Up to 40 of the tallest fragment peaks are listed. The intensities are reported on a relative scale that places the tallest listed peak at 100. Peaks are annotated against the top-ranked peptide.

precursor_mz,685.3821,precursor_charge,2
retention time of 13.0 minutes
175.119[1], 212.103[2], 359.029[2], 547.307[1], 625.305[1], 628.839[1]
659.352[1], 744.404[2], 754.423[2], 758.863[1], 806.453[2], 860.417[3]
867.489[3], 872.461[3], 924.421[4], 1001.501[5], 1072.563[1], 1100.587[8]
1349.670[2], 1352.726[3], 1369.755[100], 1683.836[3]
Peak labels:
175.119  y1
628.839  y10^2
744.404  y6
754.423  b6
872.461  y7
1001.501  y8
1100.587  y9
1369.755  prec
Match: LRVEQQIQAER
Probability correct: 0.99
Calculated mass: 1368.7474 Da
Bond coverage: 7 of 10
Species: Chlamydomonas reinhardtii
Observed mass: 1368.750 Da
Stretches of unproven order: I7-E10

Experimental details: In terms of species, the sample is from Chlamydomonas reinhardtii. Recorded for this sample: material: cells, membrane-enriched pellet; treatment: UV-B; time: 16 h; medium: High Salt Medium. Protein cleavage by trypsin. The instrument was Q Exactive HF.